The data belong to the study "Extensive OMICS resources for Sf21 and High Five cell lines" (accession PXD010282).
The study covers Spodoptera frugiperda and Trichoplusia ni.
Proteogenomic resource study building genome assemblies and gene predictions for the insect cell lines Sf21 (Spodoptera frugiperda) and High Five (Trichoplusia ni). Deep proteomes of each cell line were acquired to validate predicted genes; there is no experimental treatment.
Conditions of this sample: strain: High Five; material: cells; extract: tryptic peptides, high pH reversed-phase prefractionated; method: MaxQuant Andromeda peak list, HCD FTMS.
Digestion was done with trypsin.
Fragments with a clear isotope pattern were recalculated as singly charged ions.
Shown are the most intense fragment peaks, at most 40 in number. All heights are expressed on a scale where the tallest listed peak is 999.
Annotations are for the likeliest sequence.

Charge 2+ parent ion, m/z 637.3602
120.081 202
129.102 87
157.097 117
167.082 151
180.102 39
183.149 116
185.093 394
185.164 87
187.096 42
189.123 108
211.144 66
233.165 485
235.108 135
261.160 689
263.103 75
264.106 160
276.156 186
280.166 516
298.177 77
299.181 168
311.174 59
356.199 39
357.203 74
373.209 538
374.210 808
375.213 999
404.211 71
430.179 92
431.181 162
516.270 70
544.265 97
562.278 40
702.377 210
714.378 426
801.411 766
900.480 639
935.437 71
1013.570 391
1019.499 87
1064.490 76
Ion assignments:
276.156 y2
404.211 y3
714.378 y6
801.411 y7
900.480 y8
1013.570 y9
261.160 b2
129.102 y1-H2O
233.165 a2
157.097 internal SP-CO
167.082 internal SP-H2O
185.093 internal SP
311.174 internal PNV
120.081 Imm-F
Match: LFIVSPNVQEK
Reliability: very strong
Next best: none
Mods: none
Molecular formula: C59H96N14O17
Calculated monoisotopic mass: 1272.7078 Da
Precursor error: -1.5 ppm
Share of listed intensity explained: 49%
Bond coverage: 6 of 10
Precursor neutral mass: 1272.706 Da